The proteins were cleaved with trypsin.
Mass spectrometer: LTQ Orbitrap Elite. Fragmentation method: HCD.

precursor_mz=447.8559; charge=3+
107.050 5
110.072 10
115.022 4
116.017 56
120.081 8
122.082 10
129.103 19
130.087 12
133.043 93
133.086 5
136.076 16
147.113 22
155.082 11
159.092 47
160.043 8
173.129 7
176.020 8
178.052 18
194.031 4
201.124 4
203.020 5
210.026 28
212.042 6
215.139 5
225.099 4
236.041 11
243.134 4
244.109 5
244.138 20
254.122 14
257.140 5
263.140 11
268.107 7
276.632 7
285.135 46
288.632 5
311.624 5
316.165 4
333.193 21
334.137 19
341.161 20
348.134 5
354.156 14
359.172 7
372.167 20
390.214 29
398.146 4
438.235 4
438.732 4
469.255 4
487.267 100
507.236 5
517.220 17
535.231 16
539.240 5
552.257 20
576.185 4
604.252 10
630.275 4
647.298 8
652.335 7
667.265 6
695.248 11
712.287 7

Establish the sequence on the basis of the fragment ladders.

The 3+ precursor ion, m/z 447.8559, has neutral mass 1340.546 Da.

From the C-terminus, the y series, with water plus one proton (19.018) as its origin:
y1 147.113: +128.095 = K
y2 333.193: +186.080 = W
y3 390.214: +57.021 = G
y4 487.267: +97.053 = P
y5 647.298: +160.031 = C(+57.02)
Difference between MH+ and the last y ion: 694.26 = unidentified residues

Take a proton (1.007) as the start and read the b series from the N-terminus:
b2 285.135: +284.128 = a mass that would fit F + H
b3 372.167: +87.032 = S
b4 535.231: +163.064 = Y

Across the two ladders, b 535.231 to the complement of y 647.298: 160.03 = C(+57.02)

These steps get as far as [284.128]SYC(cam)C(cam)PGWK, leaving the gaps open.

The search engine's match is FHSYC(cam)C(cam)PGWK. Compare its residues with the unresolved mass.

Gap 284.128 -> FH (284.127)
Calculated mass 1340.543 Da; observed 1340.546 Da.

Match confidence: confident, 99%
Assignments: {"147.113": "y1", "333.193": "y2", "390.214": "y3", "487.267": "y4", "244.138": "y4++", "647.298": "y5", "285.135": "b2", "372.167": "b3", "535.231": "b4", "348.134": "b5++", "129.103": "y1-H2O", "130.087": "y1-NH3", "316.165": "y2-NH3", "469.255": "y4-H2O", "630.275": "y5-NH3", "354.156": "b3-H2O", "517.220": "b4-H2O", "257.140": "a2", "507.236": "a4", "155.082": "int PG", "225.099": "int HS", "244.109": "int GW", "341.161": "int PGW", "110.072": "imm(H)", "120.081": "imm(F)", "133.043": "imm(C(cam))", "136.076": "imm(Y)", "159.092": "imm(W)"}